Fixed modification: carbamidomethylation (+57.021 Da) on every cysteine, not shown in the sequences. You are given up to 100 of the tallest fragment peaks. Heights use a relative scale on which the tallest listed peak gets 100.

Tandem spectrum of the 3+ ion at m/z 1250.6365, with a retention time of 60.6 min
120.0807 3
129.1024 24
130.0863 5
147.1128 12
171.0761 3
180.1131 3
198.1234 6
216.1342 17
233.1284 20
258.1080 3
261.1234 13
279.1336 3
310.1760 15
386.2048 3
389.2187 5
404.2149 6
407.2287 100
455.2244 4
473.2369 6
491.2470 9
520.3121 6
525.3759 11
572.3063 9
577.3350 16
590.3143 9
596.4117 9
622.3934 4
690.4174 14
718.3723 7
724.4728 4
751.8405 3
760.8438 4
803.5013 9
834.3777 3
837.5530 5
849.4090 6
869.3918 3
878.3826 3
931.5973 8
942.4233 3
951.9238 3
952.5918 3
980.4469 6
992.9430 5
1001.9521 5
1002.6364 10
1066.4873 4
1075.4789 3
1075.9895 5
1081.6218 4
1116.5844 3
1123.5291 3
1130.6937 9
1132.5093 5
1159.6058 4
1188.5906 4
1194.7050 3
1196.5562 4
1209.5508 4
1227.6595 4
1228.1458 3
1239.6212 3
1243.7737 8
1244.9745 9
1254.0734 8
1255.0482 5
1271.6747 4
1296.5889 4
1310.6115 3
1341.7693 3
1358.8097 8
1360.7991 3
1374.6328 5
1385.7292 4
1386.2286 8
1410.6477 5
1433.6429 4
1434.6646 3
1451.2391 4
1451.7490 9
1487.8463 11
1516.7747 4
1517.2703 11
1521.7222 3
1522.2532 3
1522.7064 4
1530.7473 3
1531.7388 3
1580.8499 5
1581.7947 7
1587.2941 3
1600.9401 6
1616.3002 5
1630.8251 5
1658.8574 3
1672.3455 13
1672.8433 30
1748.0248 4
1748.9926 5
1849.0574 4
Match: STSKSVQMMTQSHSFSFTFLEDLQAKILGIPYK
Est. probability: 99%
Next best: none found
Modifications: none
Elemental formula: C169H265N41O51S2
Monoisotopic mass: 3748.8845 Da
Error: +0.9 ppm
Source protein: Serpin B13 (SERPINB13, Q9UIV8)
Taxon: Homo sapiens
Residues the ladder does not order: S1-K4, T10-Q11, S16-F17
Annotation:
F immonium 120.0807
y1-H2O 129.1024
y1-NH3 130.0863
y1 147.1128
b2-H2O 171.0761
internal-SK-H2O 198.1234
internal-SK 216.1342
internal-PY-CO 233.1284
b3-H2O 258.1080
internal-PY 261.1234
y2 310.1760
b4-H2O 386.2048
y3-H2O 389.2187
b4 404.2149
y3 407.2287
b5-H2O 473.2369
b5 491.2470
y4 520.3121
b6-H2O 572.3063
y5 577.3350
b6 590.3143
y11^2 622.3934
y6 690.4174
b7 718.3723
b14-H2O^2 751.8405
b14^2 760.8438
y7 803.5013
b15^2 834.3777
b8 849.4090
b16-NH3^2 869.3918
y8 931.5973
b17-H2O^2 942.4233
b9 980.4469
b18-H2O^2 992.9430
b18^2 1001.9521
y9 1002.6364
b19-H2O^2 1066.4873
b19^2 1075.4789
b19^2 iso1 1075.9895
b20-NH3^2 1123.5291
y10 1130.6937
b21^2 1196.5562
b11 1209.5508
y21^2 1227.6595
y11 1243.7737
prec-NH3^3 1244.9745
b22^2 1254.0734
b12 1296.5889
b23^2 1310.6115
y12-NH3 1341.7693
y12 1358.8097
b24^2 1374.6328
y24^2 1385.7292
y24^2 iso1 1386.2286
b13 1433.6429
y25^2 1451.2391
y25^2 iso1 1451.7490
y13 1487.8463
y26^2 1516.7747
y26^2 iso1 1517.2703
b27-H2O^2 1521.7222
b27-NH3^2 1522.2532
b27^2 1530.7473
b28^2 1587.2941
y14 1600.9401
b30^2 1672.3455
b30^2 iso1 1672.8433
y15 1748.0248
y16 1849.0574

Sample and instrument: Sample origin: Homo sapiens. Digestion enzyme: trypsin. Fragmentation method: HCD.